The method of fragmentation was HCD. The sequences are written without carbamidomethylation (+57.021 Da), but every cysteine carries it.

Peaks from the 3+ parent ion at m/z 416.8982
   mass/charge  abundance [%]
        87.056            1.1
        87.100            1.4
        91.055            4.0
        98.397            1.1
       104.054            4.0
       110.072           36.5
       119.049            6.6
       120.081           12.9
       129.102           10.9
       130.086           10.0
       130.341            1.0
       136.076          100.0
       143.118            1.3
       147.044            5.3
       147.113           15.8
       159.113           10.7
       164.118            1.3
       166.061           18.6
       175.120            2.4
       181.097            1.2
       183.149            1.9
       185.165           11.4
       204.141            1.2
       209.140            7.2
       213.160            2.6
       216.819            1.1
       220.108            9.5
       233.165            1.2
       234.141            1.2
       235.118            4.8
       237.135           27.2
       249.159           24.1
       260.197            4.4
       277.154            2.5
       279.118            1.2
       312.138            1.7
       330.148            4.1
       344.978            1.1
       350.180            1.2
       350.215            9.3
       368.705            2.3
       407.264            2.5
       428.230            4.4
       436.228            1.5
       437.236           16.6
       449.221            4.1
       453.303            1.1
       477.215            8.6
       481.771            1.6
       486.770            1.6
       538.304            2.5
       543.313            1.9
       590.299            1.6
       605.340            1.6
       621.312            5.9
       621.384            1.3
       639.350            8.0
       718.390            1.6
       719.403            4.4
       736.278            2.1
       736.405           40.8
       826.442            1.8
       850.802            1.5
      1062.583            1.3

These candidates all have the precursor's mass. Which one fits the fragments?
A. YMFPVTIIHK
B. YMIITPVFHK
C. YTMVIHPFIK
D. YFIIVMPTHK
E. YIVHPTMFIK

Answer: E
The b and y ions that match come to 2 for A, 2 for B, 4 for C, 2 for D and 11 for E.

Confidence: 99%
Marked peaks:
104.054	imm. M
110.072	imm. H
120.081	imm. F
129.102	y1-H2O
130.086	y1-NH3
136.076	imm. Y
147.113	y1
185.165	int(IV-CO)
209.140	int(VH-CO)
213.160	int(IV)
235.118	int(HP)
237.135	int(VH)
249.159	a2
260.197	y2
277.154	b2
279.118	int(MF)
312.138	int(PTM-H2O)
330.148	int(PTM)
350.215	int(IVH)
368.705	y6^2+
407.264	y3
428.230	y7-H2O^2+
437.236	y7^2+
477.215	int(PTMF)
486.770	y8^2+
538.304	y4
543.313	y9^2+
590.299	int(PTMFI)
639.350	y5
718.390	y6-H2O
736.405	y6